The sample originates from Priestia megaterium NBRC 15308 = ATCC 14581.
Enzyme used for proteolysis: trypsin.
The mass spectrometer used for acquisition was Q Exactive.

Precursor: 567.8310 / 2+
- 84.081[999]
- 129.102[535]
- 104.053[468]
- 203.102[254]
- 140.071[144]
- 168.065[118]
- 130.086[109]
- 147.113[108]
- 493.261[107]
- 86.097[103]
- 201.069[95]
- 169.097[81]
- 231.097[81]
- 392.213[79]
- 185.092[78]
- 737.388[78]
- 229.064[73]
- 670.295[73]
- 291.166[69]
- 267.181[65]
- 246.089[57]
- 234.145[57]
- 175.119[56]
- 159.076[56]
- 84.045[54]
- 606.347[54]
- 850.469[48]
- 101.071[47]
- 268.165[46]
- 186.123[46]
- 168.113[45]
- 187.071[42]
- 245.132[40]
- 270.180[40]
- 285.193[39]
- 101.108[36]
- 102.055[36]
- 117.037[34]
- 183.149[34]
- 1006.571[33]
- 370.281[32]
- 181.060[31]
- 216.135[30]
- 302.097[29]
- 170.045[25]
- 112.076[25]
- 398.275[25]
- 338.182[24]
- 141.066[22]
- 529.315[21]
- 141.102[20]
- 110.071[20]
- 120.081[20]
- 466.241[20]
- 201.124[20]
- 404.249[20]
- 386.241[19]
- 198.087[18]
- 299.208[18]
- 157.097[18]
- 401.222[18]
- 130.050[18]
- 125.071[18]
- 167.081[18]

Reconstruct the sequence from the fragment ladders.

Converting the precursor at m/z 567.8310 (2+) to neutral mass gives 1133.647 Da.

With water plus a proton (19.018) as the starting point, the y ladder from the C-terminus reads:
y1 147.113: +128.095 = K
y2 234.145: +87.032 = S
y3 291.166: +57.021 = G
y4 392.213: +101.047 = T
y5 493.261: +101.048 = T
y6 606.347: +113.086 = L/I
y7 737.388: +131.041 = M
y8 850.469: +113.081 = L/I
Subtract the last y ion from the whole peptide (MH+): 284.19 = possibly K + R (order not shown)

b series, read from the N-terminus, beginning at a proton (1.007):
b2 186.123: +185.116 = possibly G + K (order not shown)
b3 285.193: +99.070 = V
b4 398.275: +113.082 = L/I
b5 529.315: +131.040 = M

Combined: [185.116]VLMLTTGSK. These steps give only the mass of each gap. L = Leu or Ile.

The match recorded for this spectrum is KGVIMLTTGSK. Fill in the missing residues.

The gap of 185.116 is KG, calculated 185.116.
Peptide mass: 1133.648 Da (calculated).

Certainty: confident
Fragment assignments: immonium K-17 84.081, immonium L/I 86.097, a1 101.108, immonium M 104.053, y1-18 129.102, y1-17 130.086, y1 147.113, b2-18 168.113, b2-17 169.097, b2 186.123, y2-18 216.135, y2 234.145, b3-18 267.181, b3-17 268.165, int GVI 270.180, b3 285.193, y3 291.166, a4 370.281, y4 392.213, b4 398.275, int GVIM 401.222, y5 493.261, b5 529.315, y6 606.347, y7 737.388, y8 850.469